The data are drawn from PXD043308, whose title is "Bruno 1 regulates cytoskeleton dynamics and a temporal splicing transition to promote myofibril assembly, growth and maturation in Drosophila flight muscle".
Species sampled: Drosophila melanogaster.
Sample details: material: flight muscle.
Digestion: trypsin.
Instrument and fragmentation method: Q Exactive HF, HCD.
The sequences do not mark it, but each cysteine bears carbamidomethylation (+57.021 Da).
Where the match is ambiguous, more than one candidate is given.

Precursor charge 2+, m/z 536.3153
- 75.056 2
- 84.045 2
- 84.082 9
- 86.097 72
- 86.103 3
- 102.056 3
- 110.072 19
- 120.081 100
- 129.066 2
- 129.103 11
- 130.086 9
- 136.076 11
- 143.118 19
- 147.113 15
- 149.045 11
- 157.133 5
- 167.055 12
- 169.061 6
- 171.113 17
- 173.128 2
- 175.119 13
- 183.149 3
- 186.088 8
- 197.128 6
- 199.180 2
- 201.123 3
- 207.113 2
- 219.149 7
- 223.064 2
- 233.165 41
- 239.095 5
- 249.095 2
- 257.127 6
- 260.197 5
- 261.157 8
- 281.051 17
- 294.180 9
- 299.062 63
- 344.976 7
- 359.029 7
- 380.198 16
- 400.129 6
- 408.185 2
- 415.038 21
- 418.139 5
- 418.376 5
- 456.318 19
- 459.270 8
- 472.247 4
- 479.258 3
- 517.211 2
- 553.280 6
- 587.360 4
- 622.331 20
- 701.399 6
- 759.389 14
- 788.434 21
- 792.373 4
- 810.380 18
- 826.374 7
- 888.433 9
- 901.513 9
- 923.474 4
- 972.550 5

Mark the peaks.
[(147.113, "y1 +K"), (260.197, "y2 +I"), (456.318, "y4 +PV"), (587.360, "y5 +M"), (294.180, "y5++"), (701.399, "y6 +N"), (788.434, "y7 +S"), (901.513, "y8 +L"), (972.550, "y9 +A"), (171.113, "b2 +VA"), (129.103, "y1-H2O"), (130.086, "y1-NH3"), (143.118, "a2"), (84.082, "Imm-K-NH3"), (86.097, "Imm-L/I")]

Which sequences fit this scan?
VALSNMPVIK
ID confidence: confident